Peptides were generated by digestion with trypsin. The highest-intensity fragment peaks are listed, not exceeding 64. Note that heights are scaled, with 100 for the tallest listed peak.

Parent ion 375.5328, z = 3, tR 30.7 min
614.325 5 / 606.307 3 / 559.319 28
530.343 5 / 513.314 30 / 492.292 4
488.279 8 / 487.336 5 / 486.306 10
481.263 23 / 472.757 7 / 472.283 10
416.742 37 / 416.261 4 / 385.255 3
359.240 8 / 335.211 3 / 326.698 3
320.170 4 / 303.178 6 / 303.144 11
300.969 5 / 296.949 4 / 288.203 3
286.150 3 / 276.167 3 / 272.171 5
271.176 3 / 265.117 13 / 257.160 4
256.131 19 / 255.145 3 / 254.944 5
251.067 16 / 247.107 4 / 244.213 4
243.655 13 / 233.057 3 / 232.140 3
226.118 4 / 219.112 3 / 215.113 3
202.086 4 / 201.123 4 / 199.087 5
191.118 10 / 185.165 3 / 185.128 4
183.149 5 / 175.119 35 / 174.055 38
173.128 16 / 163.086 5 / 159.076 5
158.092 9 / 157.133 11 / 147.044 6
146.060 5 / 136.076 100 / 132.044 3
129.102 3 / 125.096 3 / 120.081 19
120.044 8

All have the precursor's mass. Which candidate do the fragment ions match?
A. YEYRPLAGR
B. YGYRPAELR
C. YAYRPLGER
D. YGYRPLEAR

The answer is A. Compare the matched b and y ions: 9 for A, 4 for B, 2 for C and 3 for D.

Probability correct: 99%
Interpreted peaks:
imm. Y: 136.076
y7++: 416.742
y1: 175.119
y5: 513.314
y8++: 481.263
a2: 265.117
internal LA-CO: 157.133
y1-NH3: 158.092
y3: 303.178
internal YR: 320.170
y5++: 257.160
y4: 416.261
internal LA: 185.128
y2: 232.140
y3-NH3: 286.150
y6++: 335.211
y2-NH3: 215.113
y6-NH3++: 326.698